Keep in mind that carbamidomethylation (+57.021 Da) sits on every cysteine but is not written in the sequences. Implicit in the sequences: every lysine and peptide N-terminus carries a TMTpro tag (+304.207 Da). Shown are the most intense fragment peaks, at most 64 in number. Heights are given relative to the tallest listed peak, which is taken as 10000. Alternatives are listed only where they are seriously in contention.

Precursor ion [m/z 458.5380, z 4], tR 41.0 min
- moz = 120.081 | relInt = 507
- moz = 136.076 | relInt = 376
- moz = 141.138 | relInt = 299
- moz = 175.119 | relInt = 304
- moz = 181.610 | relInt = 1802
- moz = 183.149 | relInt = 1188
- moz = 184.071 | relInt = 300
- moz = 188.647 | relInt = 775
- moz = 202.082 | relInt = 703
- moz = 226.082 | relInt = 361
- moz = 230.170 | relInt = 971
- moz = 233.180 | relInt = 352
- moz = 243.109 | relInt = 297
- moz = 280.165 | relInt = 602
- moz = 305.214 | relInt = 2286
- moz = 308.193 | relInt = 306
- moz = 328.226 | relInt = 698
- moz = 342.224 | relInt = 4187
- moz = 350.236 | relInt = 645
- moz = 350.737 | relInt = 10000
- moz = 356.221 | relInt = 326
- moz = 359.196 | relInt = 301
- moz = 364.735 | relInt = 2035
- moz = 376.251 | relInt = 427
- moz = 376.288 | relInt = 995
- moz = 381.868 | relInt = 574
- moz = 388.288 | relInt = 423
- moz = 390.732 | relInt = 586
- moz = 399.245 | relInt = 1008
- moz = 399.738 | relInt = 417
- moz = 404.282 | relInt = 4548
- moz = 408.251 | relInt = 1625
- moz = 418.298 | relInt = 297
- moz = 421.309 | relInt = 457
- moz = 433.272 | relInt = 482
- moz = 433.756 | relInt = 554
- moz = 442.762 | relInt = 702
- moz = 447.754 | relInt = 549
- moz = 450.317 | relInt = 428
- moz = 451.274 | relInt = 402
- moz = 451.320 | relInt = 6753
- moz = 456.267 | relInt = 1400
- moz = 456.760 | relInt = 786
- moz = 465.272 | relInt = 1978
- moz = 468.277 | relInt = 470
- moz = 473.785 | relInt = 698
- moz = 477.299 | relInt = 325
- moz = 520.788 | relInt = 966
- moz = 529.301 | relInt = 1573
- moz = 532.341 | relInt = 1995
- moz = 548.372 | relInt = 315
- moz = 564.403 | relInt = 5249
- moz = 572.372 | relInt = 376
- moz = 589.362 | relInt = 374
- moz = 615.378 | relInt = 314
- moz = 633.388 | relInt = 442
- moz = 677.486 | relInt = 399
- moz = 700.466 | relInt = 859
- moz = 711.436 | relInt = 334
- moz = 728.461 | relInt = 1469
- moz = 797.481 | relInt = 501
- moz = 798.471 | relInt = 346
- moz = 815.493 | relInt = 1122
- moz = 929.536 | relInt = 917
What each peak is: {"y1 +K": 451.32, "y2 +L": 564.40, "y3 +L": 677.49, "b1 +V": 404.28, "b2 +Q": 532.34, "b3 +T[-18.0106]": 615.38, "b4 +L": 728.46, "b5 +S": 815.49, "b6 +N": 929.54, "b4-NH3": 711.44, "b5-H2O": 797.48, "b5-NH3": 798.47, "a1": 376.29, "a4": 700.47, "whole tag": 305.21}
ID: VQT[-18.0106]LSNQPLLK (confidence 0.80)
Neutral mass: 1830.123 Da

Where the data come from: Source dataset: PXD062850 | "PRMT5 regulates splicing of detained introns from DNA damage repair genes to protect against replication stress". This sample is of Homo sapiens origin. The sample was digested using trypsin. MS instrument: Orbitrap Eclipse | fragmentation: HCD.